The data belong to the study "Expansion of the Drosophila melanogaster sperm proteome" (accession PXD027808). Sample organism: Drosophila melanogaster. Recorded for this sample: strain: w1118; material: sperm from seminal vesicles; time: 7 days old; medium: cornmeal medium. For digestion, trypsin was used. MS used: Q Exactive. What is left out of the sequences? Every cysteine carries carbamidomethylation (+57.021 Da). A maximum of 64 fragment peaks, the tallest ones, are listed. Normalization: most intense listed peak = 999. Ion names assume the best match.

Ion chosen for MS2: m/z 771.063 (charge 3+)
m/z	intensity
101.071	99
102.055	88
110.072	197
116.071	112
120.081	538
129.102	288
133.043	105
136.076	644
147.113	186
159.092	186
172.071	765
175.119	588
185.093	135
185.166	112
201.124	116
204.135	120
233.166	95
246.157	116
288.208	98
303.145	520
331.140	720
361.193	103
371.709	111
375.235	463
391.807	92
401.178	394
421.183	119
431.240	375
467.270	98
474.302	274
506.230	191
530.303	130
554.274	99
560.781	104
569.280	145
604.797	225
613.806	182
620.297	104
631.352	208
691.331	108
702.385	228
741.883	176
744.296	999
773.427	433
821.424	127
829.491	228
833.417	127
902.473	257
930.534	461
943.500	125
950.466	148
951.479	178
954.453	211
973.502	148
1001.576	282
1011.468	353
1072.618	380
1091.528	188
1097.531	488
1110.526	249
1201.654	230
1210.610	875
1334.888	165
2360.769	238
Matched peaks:
* 175.119 = y1
* 288.208 = y2
* 375.235 = y3
* 474.302 = y4
* 829.491 = y7
* 930.534 = y8
* 1001.576 = y9
* 1072.618 = y10
* 1201.654 = y11
* 401.178 = b3
* 744.296 = b6
* 421.183 = b7^2
* 954.453 = b8
* 1011.468 = b9
* 506.230 = b9^2
* 1110.526 = b10
* 620.297 = b11^2
* 691.331 = b13^2
* 101.071 = immonium Q
* 102.055 = immonium E
Candidate: REDPMDPLGVEAATNQIVSLR
Confidence: 99%
Chemical formula: C97H163N29O34S | Matched intensity: 36% | Bonds covered: 14 of 20 | Observed mass: 2310.167 Da | Residues whose order the peaks leave open: R1-D3, P4-D6, N15-I17